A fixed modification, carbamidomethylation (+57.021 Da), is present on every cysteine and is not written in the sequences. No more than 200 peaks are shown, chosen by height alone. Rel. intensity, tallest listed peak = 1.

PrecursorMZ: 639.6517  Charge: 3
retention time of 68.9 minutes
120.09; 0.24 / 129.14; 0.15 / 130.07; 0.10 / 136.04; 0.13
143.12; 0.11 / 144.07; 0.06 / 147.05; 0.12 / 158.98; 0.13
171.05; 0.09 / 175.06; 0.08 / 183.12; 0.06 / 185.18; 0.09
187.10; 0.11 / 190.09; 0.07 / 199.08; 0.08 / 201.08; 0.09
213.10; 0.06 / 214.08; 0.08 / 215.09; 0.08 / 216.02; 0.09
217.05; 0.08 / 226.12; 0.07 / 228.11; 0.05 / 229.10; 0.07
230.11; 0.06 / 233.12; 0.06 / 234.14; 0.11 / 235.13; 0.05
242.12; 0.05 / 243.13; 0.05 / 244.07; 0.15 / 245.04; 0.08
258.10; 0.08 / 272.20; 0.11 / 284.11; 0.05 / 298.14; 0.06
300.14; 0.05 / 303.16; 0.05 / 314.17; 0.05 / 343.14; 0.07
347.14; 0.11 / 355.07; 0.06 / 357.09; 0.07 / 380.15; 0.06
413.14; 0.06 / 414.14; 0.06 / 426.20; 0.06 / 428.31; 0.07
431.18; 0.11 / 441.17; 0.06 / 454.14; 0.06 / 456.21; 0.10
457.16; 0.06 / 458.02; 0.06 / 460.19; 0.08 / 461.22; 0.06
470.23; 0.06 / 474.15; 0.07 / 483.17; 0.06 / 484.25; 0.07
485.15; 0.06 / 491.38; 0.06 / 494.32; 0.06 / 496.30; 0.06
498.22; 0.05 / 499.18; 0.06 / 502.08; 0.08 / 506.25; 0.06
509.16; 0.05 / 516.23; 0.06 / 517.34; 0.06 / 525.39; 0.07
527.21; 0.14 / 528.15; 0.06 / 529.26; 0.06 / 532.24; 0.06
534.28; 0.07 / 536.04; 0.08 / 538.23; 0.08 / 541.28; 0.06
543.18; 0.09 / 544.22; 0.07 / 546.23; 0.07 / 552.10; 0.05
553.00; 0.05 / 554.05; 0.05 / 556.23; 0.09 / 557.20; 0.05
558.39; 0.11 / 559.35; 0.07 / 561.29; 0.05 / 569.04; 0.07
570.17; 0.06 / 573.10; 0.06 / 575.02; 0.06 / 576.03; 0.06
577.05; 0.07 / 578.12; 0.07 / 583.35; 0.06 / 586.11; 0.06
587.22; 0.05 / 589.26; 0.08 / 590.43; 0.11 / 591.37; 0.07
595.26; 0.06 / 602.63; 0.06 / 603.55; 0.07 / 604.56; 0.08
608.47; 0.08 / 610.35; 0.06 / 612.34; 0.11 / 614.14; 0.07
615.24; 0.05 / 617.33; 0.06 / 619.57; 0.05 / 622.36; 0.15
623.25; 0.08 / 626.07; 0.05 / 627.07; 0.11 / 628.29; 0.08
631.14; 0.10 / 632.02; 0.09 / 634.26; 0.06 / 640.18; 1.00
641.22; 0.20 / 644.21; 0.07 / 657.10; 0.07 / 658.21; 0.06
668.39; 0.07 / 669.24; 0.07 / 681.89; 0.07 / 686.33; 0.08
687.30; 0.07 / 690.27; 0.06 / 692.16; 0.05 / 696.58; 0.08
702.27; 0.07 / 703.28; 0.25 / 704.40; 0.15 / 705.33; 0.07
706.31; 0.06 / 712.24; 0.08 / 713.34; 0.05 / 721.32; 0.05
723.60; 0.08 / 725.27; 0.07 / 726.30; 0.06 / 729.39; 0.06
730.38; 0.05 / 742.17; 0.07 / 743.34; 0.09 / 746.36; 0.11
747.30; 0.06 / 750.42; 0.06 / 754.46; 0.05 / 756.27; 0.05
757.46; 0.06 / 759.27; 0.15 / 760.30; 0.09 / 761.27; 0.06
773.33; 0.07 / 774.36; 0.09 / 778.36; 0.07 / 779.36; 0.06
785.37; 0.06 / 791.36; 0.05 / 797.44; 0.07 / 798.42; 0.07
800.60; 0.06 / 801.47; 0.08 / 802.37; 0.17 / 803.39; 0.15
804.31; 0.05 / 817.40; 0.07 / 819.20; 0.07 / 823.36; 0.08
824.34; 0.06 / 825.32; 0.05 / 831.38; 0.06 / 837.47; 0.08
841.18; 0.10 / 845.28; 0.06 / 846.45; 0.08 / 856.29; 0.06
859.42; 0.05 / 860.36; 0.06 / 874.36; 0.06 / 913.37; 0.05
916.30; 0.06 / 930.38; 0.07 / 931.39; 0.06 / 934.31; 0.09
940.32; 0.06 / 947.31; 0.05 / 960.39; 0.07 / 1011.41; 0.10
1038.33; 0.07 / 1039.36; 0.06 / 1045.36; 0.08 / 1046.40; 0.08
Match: WASQNGDIDQVNEILSK (near certain)
Modified residues: none
Formula: C82H129N23O30
Calculated mass: 1915.9276 Da
Share of listed intensity explained: 11%
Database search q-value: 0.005
Protein match: Myotrophin (A0A913X622)
Observed mass: 1915.933 Da
Order taken from the database: W1-A2, S3-G6, I8-D9
Fragment ions:
y1 147.05
y2 234.14
y3 347.14
y4 460.19
y5 589.26
y6 703.28
y7 802.37
y8 930.38
b2 258.10
b6 644.21
b7 759.27
b9 2+ 494.32
b10 2+ 558.39
b13 2+ 729.39
W immonium 158.98
b7 13C 760.30

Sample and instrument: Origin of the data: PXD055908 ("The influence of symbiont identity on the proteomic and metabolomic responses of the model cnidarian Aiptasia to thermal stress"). The origin of the sample is Exaiptasia diaphana. Recorded for this sample: material: host tissue fraction (symbionts removed). Proteins were digested with trypsin. Run on Orbitrap Fusion Lumos, fragmented with HCD. Fragment tolerance: 0.5 m/z.